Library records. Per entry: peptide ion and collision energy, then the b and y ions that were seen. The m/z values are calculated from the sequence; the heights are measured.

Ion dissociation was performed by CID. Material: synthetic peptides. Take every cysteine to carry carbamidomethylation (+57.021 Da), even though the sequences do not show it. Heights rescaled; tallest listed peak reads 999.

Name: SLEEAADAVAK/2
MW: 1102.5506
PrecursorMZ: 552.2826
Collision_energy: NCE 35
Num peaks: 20
201.123 280 b2+
218.150 100 y2+
317.218 70 y3+
323.182 30 y7++
330.166 180 b3+
388.255 130 y4+
452.225 340 y9++
459.209 260 b4+
503.282 350 y5+
508.767 90 y10++
530.246 380 b5+
574.320 569 y6+
601.283 120 b6+
645.357 450 y7+
716.310 50 b7+
774.399 599 y8+
787.347 60 b8+
886.415 190 b9+
903.442 999 y9+
957.452 90 b10+

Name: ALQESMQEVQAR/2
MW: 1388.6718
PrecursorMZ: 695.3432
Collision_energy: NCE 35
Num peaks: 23
246.156 320 y2+
313.187 110 b3+
365.696 10 y6++
374.215 799 y3+
442.230 190 b4+
473.283 450 y4+
474.732 120 y8++
529.262 160 b5+
539.253 20 y9++
602.326 589 y5+
603.283 999 y10++
659.825 20 y11++
660.302 320 b6+
730.384 629 y6+
788.361 320 b7+
861.425 400 y7+
917.403 500 b8+
948.457 639 y8+
1016.472 749 b9+
1077.499 430 y9+
1144.530 450 b10+
1205.558 50 y10+
1215.567 240 b11+

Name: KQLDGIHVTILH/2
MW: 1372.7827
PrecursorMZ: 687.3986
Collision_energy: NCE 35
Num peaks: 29
257.161 40 b2+
269.161 190 y2+
370.245 50 b3+
382.245 60 y3+
396.722 30 b7++
416.756 10 y7++
445.266 30 y8++
446.256 20 b8++
483.293 250 y4+
485.272 360 b4+
496.780 110 b9++
542.293 50 b5+
553.322 180 b10++
559.322 50 y10++
582.361 140 y5+
609.864 390 b11++
623.351 529 y11++
655.377 330 b6+
719.420 360 y6+
792.436 140 b7+
832.504 50 y7+
889.525 599 y8+
891.505 310 b8+
992.552 90 b9+
1004.552 200 y9+
1105.636 380 b10+
1117.636 310 y10+
1218.720 999 b11+
1245.695 70 y11+

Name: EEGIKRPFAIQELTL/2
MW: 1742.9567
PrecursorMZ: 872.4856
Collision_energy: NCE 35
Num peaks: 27
316.114 30 b3+
429.198 30 b4+
514.780 10 b9++
557.293 50 b5+
571.322 40 b10++
603.335 40 y5+
635.351 70 b11++
658.390 30 y11++
699.872 280 b12++
713.394 260 b6+
714.932 110 y12++
716.419 20 y6+
743.443 130 y13++
756.414 470 b13++
787.456 10 y7+
806.938 999 b14++
807.964 220 y14++
810.447 20 b7+
957.515 90 b8+
1028.552 100 b9+
1031.577 100 y9+
1141.636 240 b10+
1187.678 100 y10+
1269.695 100 b11+
1315.773 50 y11+
1398.738 40 b12+
1511.822 30 b13+

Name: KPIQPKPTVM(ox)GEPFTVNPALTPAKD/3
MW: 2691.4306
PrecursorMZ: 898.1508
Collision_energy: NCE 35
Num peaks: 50
262.140 30 y2+
333.177 20 y3+
339.239 70 b3+
406.729 10 y8++
430.230 360 y4+
467.298 80 b4+
495.311 20 b9++
513.285 30 y10++
531.277 330 y5+
564.350 20 b5+
568.828 30 b10++
597.339 40 b11++
644.361 70 y6+
661.860 699 b12++
685.869 480 y13++
692.445 70 b6+
710.387 50 b13++
715.398 30 y7+
750.391 20 y14++
778.901 20 y15++
783.921 170 b14++
812.451 400 y8+
834.445 150 b15++
852.419 70 y16++
883.979 240 b16++
926.494 330 y9+
941.001 390 b17++
952.477 10 y18++
989.614 110 b9+
1001.004 40 y19++
1025.046 50 b19++
1025.563 310 y10+
1065.051 30 y20++
1081.588 639 b20++
1113.577 210 y21++
1126.610 250 y11+
1132.111 899 b21++
1136.650 50 b10+
1177.607 30 y22++
1180.638 10 b22++
1193.671 20 b11+
1216.156 110 b23++
1234.149 120 y23++
1273.679 90 y12+
1282.675 150 y24++
1322.714 300 b12+
1370.731 999 y13+
1499.774 10 y14+
1556.796 50 y15+
1703.831 10 y16+

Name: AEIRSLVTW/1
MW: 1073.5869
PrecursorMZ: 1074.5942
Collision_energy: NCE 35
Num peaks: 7
470.272 30 b4+
557.304 10 b5+
670.388 30 b6+
761.430 10 y6+
769.457 40 b7+
870.504 60 b8+
874.515 999 y7+

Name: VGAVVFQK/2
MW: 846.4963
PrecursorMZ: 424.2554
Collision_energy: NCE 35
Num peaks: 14
147.113 90 y1+
157.097 290 b2+
228.134 360 b3+
275.171 50 y2+
310.692 10 y5++
327.203 519 b4+
346.211 80 y6++
374.721 40 y7++
521.308 999 y4+
573.340 50 b6+
620.377 480 y5+
691.414 629 y6+
701.398 130 b7+
748.435 589 y7+

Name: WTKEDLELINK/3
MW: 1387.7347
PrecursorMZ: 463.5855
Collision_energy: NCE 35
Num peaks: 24
147.113 20 y1+
187.624 10 y3++
244.166 170 y4++
261.156 170 y2+
288.134 40 b2+
308.687 30 y5++
330.653 40 b5++
365.229 140 y6++
374.240 500 y3+
387.195 150 b6++
451.716 999 b7++
487.324 849 y4+
508.258 150 b8++
551.311 240 y9++
564.800 20 b9++
601.835 549 y10++
616.366 440 y5+
621.822 110 b10++
660.299 50 b5+
729.451 50 y6+
773.383 70 b6+
902.425 80 b7+
973.520 30 y8+
1015.509 20 b8+

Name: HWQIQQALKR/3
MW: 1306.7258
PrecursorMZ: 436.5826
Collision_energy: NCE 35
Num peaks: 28
175.119 150 y1+
208.653 20 y3++
226.606 40 b3++
244.171 50 y4++
283.148 90 b4++
303.214 120 y2+
308.200 50 y5++
324.146 350 b2+
347.177 150 b5++
372.230 50 y6++
411.206 140 b6++
416.298 390 y3+
428.772 300 y7++
446.725 60 b7++
452.204 330 b3+
487.335 529 y4+
492.801 290 y8++
503.267 10 b8++
565.288 490 b4+
567.314 20 b9++
585.841 999 y9++
615.394 599 y5+
693.347 160 b5+
743.452 120 y6+
821.405 40 b6+
856.536 60 y7+
892.442 30 b7+
1005.526 20 b8+

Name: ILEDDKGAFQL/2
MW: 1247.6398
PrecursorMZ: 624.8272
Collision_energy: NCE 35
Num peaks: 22
227.175 230 b2+
260.160 80 y2+
356.218 80 b3+
389.708 20 y7++
407.229 110 y3+
471.245 70 b4+
478.266 10 y4+
495.251 50 b9++
511.743 60 y9++
535.287 30 y5+
559.280 999 b10++
568.285 140 y10++
586.272 80 b5+
663.382 30 y6+
714.367 30 b6+
778.409 70 y7+
842.425 200 b8+
893.436 200 y8+
989.494 300 b9+
1022.479 599 y9+
1117.552 50 b10+
1135.563 30 y10+